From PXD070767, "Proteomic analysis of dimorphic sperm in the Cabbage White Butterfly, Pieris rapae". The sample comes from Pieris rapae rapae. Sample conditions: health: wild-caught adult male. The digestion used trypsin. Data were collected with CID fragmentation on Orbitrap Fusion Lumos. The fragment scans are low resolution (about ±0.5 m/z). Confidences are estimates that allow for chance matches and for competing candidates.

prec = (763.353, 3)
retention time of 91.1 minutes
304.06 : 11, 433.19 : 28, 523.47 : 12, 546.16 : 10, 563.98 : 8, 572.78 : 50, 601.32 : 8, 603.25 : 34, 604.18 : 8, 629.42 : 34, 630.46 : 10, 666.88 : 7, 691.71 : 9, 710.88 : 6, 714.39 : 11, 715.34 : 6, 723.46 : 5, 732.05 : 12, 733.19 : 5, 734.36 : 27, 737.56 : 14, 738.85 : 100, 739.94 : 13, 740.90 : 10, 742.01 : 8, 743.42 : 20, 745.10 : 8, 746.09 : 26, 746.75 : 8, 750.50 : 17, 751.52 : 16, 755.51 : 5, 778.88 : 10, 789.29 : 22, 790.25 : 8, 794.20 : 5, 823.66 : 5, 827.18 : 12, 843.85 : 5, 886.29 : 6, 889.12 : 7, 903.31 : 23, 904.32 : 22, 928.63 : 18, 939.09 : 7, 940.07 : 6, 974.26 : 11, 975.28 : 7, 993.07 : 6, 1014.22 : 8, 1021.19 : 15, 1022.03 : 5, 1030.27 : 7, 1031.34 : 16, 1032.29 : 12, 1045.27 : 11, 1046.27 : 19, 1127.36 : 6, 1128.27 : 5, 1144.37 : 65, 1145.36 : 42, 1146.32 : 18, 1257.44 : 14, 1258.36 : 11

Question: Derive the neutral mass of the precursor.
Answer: 2287.037 Da, obtained as 3 × (m/z − 1.00728).

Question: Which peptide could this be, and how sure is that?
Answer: TQDFGDYFAVIQNGEGLEER
Reliability: very strong, 99%

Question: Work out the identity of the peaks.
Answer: [(304.06, "y2"), (433.19, "y3"), (546.16, "y4"), (572.78, "y10++ or b10++"), (603.25, "y5"), (604.18, "y5 isotope"), (629.42, "b11++"), (750.50, "b13++"), (778.88, "b14++"), (789.29, "y7"), (790.25, "y7 isotope"), (827.18, "b7"), (886.29, "y8-NH3"), (903.31, "y8"), (928.63, "b17++"), (974.26, "b8"), (975.28, "b8 isotope"), (993.07, "b18++"), (1031.34, "y9"), (1032.29, "y9 isotope"), (1045.27, "b9"), (1144.37, "b10 or y10"), (1257.44, "b11"), (1258.36, "b11 isotope")]